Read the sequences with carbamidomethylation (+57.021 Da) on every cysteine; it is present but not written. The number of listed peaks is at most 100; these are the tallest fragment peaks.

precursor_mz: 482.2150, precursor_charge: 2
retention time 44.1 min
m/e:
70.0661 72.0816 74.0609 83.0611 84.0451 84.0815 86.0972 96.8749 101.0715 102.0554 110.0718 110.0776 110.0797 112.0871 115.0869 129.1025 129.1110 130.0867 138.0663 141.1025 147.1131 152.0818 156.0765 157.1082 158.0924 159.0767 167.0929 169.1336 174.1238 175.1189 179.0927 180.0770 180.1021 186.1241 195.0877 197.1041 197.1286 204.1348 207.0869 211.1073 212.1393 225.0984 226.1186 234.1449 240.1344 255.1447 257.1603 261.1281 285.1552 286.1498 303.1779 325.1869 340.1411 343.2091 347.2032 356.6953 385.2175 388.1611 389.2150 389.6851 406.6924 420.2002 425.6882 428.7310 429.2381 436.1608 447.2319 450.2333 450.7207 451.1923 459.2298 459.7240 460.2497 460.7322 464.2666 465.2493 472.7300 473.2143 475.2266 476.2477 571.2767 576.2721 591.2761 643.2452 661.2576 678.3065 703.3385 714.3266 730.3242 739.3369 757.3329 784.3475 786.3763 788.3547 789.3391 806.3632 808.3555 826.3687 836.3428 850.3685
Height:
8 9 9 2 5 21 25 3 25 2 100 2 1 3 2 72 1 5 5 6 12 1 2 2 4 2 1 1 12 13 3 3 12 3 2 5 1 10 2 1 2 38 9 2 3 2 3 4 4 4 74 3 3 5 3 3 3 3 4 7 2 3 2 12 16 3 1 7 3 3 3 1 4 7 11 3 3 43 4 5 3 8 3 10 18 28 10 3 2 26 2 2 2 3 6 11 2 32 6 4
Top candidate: HSYTGDQR, good
Modified residues: none | Formula: C39H58N14O15 | Theoretical neutral mass: 962.4206 Da | Error: -5.4 ppm | Intensity explained: 48% | Bond coverage: 6 of 7 | Observed mass: 962.415 Da | Order not shown by the fragments: G5-D6
Identified fragments: {"175.1189": "y_1", "303.1779": "y_2", "475.2266": "y_4", "576.2721": "y_5", "739.3369": "y_6", "826.3687": "y_7", "225.0984": "b_2", "388.1611": "b_3", "661.2576": "b_6", "157.1082": "y_1-H2O", "158.0924": "y_1-NH3", "286.1498": "y_2-NH3", "808.3555": "y_7-H2O", "207.0869": "b_2-H2O", "643.2452": "b_6-H2O", "197.1041": "a_2", "473.2143": "prec-H2O++", "159.0767": "internal TG", "74.0609": "immonium T", "84.0451": "immonium Q-NH3", "101.0715": "immonium Q", "110.0718": "immonium H", "112.0871": "immonium R-NH3"}

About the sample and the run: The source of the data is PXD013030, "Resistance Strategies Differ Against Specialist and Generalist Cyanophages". Sample conditions: organism: Synechococcus; treatment: cyanophage infection. Cleaved with trypsin. Spectra from Q Exactive, fragmentation method HCD.